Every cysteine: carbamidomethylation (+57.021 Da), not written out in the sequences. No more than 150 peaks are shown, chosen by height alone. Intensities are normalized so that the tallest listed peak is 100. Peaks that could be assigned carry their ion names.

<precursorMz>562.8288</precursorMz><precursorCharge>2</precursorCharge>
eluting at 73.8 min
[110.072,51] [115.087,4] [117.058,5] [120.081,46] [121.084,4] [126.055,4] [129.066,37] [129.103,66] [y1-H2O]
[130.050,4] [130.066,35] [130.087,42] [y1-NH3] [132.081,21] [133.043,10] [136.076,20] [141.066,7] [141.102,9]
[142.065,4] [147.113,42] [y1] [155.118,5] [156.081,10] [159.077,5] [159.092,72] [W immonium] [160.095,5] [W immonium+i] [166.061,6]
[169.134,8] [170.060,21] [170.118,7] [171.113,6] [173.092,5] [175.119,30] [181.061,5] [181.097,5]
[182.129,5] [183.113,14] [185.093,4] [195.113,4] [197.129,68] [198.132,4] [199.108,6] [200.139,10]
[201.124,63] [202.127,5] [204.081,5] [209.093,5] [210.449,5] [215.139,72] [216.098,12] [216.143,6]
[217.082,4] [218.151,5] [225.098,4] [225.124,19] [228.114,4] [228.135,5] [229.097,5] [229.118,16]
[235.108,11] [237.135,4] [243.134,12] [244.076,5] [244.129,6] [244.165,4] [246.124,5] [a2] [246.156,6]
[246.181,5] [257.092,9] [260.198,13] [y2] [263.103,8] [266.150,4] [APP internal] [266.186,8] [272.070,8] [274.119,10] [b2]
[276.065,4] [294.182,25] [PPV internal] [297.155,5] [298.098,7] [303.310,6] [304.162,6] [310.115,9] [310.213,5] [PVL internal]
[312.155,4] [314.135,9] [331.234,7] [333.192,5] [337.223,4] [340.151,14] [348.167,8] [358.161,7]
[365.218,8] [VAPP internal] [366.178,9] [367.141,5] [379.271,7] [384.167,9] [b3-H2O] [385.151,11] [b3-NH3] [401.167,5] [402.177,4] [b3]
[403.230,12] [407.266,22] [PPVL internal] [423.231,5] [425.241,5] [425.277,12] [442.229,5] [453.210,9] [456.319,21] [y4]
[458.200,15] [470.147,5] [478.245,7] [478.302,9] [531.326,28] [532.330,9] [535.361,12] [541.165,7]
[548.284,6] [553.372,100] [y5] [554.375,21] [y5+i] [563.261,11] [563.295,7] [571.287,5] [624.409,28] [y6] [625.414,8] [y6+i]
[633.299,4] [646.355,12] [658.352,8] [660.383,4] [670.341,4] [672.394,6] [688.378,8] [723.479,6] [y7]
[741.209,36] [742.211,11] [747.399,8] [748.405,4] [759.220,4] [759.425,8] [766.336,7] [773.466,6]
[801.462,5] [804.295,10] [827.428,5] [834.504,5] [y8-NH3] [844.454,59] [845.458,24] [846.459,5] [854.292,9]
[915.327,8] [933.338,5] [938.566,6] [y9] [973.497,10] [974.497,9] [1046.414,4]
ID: WSQVAPPVLK, probability 99%
Modifications: none | Elemental formula: C54H85N13O13 | Error: +3.6 ppm | Matched intensity: 28% | From protein: ER membrane protein complex subunit 1 (Emc1, Q8C7X2) | Organism: Mus musculus | Neutral mass: 1123.643 Da | Residues the ladder does not order: P7-V8
Probable second peptide in the scan: EIEIDIEPTDKVER [z=3] - y1 at 175.119, b2 at 243.134, y2 at 304.162, y3 at 403.230, y4 at 531.326, y5 at 646.355, y6 at 747.399, y7 at 844.454, y8 at 973.497

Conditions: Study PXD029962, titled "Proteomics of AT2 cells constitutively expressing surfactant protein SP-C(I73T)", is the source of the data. Species of origin: Mus musculus. Conditions of this sample: strain: C57BL/6J; material: isolated lung alveolar type 2 cells; genotype: Sftpc I73T knock-in (I73T/CreERT). The digestion used trypsin. The spectra come from Q Exactive HF, and fragmentation was by HCD.